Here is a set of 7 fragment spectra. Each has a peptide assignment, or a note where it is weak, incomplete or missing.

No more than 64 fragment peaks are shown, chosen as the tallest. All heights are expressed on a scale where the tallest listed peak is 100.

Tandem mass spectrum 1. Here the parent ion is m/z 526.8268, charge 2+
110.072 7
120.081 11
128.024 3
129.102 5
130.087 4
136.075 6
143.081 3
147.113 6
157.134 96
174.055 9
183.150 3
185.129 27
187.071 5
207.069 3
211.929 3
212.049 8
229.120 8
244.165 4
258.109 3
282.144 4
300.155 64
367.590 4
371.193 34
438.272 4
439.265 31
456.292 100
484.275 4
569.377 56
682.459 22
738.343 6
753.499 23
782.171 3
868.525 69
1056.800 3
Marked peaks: a2 = 157.134; b2 = 185.129; internal DA = 187.071; internal ID = 229.120; b3-18 = 282.144; b3 = 300.155; b4 = 371.193; y4-17 = 439.265; y4 = 456.292; b5 = 484.275; y5 = 569.377; y6 = 682.459; y7 = 753.499; y8 = 868.525
Candidates:
- AIDALIPIGR(me) 0.85
- something unlisted 0.15

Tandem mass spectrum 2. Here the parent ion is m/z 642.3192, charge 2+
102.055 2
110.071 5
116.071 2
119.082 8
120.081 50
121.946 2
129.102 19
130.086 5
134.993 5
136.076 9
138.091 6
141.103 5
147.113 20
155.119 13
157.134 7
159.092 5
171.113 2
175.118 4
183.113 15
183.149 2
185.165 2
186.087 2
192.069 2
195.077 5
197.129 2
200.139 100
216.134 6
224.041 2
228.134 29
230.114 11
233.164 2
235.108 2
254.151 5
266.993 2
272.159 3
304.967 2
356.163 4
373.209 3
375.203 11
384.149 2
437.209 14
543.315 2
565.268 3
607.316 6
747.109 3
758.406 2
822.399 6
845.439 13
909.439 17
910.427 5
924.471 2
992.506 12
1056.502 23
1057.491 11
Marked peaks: Imm-F = 120.081; y1-18 = 129.102; y1-17 = 130.086; y1 = 147.113; internal GI = 171.113; internal QG = 186.087; a2 = 200.139; b2 = 228.134; internal FS = 235.108; y2-18 = 272.159; y3-64 = 373.209; b3 = 375.203; y3 = 437.209; y5-64 = 543.315; y5 = 607.316; y7-64 = 758.406; y7 = 822.399; y8-64 = 845.439; y8 = 909.439; y9-64 = 992.506; y9 = 1056.502
Candidates:
- NLFSSQGIM(ox)E(me)K 0.90

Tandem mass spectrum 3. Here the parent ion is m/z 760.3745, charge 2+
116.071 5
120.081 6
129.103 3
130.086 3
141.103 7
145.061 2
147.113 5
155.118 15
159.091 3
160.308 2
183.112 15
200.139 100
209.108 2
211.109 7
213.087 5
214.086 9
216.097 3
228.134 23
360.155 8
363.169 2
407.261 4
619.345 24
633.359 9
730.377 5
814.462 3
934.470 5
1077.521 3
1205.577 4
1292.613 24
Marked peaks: Imm-F = 120.081; y1-18 = 129.103; y1-17 = 130.086; internal SG = 145.061; y1 = 147.113; Imm-W = 159.091; a2 = 200.139; b2-17 = 211.109; internal PD = 213.087; internal SGA = 216.097; b2 = 228.134; internal PDF = 360.155; y3 = 407.261; y5 = 619.345; y6-18 = 730.377; y7 = 934.470; y8 = 1077.521; y10 = 1205.577; y11 = 1292.613
Candidates:
- NISGAE(me)WEPDFLK 0.90

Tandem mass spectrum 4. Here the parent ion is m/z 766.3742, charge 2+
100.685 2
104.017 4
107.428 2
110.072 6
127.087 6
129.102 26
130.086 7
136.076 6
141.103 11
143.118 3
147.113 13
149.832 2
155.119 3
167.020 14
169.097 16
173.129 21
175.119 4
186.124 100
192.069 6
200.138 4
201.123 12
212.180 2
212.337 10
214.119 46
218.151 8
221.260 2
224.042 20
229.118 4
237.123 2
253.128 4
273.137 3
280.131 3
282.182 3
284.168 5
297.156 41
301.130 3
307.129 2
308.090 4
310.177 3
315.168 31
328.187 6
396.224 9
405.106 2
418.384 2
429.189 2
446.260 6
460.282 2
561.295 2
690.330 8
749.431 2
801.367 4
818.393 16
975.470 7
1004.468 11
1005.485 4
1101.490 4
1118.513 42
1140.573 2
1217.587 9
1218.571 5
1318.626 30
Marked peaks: none made
Candidates: unassigned

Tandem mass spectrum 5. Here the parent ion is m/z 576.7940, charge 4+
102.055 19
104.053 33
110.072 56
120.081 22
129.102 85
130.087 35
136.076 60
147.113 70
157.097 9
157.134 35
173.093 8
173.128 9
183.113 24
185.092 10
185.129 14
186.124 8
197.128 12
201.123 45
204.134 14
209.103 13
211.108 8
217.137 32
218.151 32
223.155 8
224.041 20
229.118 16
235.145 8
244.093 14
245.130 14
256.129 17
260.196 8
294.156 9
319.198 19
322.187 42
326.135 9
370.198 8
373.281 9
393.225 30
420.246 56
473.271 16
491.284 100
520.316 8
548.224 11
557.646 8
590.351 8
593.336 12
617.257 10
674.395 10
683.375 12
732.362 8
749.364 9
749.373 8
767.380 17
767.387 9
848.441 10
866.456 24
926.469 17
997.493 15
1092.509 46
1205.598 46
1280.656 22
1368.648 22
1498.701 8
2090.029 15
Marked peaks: Imm-E = 102.055; Imm-M = 104.053; Imm-H = 110.072; a2 = 129.102; y1-17 = 130.087; Imm-Y = 136.076; y1 = 147.113; b2 = 157.097; y2-18 = 186.124; y2 = 204.134; b3 = 294.156; b4 = 393.225; b6 = 593.336; b7-18 = 674.395; y20^3 = 749.373; y10 = 1092.509; y11 = 1205.598; y12 = 1368.648
Candidates:
- GVHVVTVNEYLASRDAEQMGK isolated at M+1 0.98

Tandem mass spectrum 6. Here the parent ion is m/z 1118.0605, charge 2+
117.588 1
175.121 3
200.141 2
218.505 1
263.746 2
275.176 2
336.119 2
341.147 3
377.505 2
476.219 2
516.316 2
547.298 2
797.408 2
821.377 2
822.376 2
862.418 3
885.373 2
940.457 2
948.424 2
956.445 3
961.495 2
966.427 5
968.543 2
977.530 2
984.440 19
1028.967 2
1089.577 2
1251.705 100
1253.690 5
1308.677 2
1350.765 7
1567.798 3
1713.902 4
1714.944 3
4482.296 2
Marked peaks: y2 = 275.176; b3 = 336.119; y4 = 516.316; b8 = 885.373; a9 = 956.445; b9-18 = 966.427; b9 = 984.440; y11 = 1251.705; y12 = 1350.765; y15 = 1713.902
Candidates:
- YN(deam)GSVSEFVPPEVELALQQK 0.85
- something unlisted 0.15

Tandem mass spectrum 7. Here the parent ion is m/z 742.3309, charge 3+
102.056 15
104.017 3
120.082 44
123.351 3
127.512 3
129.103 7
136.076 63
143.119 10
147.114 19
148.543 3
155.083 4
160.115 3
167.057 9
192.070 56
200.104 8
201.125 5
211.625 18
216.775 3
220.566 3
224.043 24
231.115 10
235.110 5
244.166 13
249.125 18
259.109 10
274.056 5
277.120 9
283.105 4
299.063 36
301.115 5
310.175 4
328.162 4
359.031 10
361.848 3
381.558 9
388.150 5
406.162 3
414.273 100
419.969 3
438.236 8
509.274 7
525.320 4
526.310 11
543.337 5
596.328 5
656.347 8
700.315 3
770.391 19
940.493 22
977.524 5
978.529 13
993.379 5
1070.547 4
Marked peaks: Imm-E = 102.056; Imm-F = 120.082; y1-18 = 129.103; Imm-Y = 136.076; y1 = 147.114; internal AGA = 200.104; internal QGD = 301.115; y2 = 310.175; b5 = 388.150; y4 = 438.236; y5 = 509.274; y6 = 656.347; y7 = 770.391; y9 = 940.493; b11 = 993.379
Candidates:
- TGDGGASQGDFYEGINFAGAYK 0.90

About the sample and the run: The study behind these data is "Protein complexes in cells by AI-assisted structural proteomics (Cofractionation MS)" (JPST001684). Species sampled: Bacillus subtilis subsp. subtilis str. 168. Proteins were cut into peptides with trypsin. Source instrument: Q Exactive.